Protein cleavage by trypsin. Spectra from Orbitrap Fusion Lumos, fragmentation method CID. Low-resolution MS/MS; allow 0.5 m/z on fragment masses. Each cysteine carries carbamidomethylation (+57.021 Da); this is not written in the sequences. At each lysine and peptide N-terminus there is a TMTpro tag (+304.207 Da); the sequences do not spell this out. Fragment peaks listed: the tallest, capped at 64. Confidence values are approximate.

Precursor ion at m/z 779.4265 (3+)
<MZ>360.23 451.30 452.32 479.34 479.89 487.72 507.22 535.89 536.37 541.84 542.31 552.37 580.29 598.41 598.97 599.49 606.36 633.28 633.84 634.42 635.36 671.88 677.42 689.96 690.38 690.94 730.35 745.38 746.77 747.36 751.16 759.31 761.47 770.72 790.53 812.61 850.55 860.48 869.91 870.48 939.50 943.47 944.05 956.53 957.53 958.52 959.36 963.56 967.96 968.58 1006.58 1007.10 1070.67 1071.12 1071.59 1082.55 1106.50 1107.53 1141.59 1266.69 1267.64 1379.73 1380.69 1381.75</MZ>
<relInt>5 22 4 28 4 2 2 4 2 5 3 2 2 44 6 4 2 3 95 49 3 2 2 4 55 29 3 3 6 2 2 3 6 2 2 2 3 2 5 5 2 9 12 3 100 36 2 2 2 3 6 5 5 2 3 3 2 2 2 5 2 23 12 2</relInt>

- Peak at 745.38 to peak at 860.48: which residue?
  Here the gap is 115.10, a match for aspartate (D) with its residue mass of 115.03.

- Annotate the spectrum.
  451.30 y1 +K; 598.41 y2 +F; 745.38 y3 +F; 860.48 y4 +D; 957.53 y5 +P; 479.34 y5²⁺; 1070.67 y6 +L; 535.89 y6²⁺; 1141.59 y7 +A; 606.36 b3 +TSI; 1082.55 b7; 541.84 b7²⁺; 1266.69 b9 +LA; 633.84 b9²⁺; 1379.73 b10 +L; 690.38 b10²⁺; 869.91 b13²⁺ +PDF; 943.47 b14²⁺ +F; 452.32 y1+i; 958.52 y5+i; 1267.64 b9+i; 1380.69 b10+i

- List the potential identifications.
  #1 TSITDMELALPDFFK, probability 99%

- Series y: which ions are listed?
  y1, y2, y3, y4, y5, y6 and y7.

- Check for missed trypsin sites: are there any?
  Zero.